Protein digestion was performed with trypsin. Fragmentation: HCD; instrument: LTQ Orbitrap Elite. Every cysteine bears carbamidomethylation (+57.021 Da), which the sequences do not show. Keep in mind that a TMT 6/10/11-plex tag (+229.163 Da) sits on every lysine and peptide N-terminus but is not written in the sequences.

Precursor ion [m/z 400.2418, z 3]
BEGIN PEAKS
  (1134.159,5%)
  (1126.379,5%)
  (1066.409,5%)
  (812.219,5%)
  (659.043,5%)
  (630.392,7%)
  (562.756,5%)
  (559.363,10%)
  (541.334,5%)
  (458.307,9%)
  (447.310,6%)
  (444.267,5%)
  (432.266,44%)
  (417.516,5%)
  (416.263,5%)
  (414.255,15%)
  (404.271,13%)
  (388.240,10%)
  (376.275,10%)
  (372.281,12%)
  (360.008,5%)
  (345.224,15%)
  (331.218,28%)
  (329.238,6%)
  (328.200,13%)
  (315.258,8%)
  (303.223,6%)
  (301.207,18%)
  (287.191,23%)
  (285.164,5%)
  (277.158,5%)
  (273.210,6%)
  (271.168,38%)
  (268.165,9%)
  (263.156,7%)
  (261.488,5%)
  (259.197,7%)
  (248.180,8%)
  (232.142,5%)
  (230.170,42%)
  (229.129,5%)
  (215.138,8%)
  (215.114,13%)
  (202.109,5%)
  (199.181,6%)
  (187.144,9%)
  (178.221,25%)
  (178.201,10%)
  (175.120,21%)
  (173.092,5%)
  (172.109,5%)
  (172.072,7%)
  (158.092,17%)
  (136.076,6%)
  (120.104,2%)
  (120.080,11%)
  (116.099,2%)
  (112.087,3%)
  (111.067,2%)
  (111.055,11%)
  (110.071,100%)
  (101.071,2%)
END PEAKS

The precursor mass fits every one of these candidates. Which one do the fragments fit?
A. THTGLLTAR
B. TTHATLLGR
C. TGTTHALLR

B. The number of matched b and y ions is 5 for A, 9 for B and 3 for C.

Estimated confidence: 0.99
Fragment matches: 175.120 is y1; 232.142 is y2; 345.224 is y3; 458.307 is y4; 559.363 is y5; 630.392 is y6; 331.218 is b1; 432.266 is b2; 285.164 is b3++; 158.092 is y1-NH3; 215.114 is y2-NH3; 328.200 is y3-NH3; 414.255 is b2-H2O; 303.223 is a1; 404.271 is a2; 541.334 is a3; 173.092 is internal-AT; 187.144 is internal-TL-CO; 215.138 is internal-TL; 110.071 is H immonium; 112.087 is R-NH3 immonium; 230.170 is cleaved tag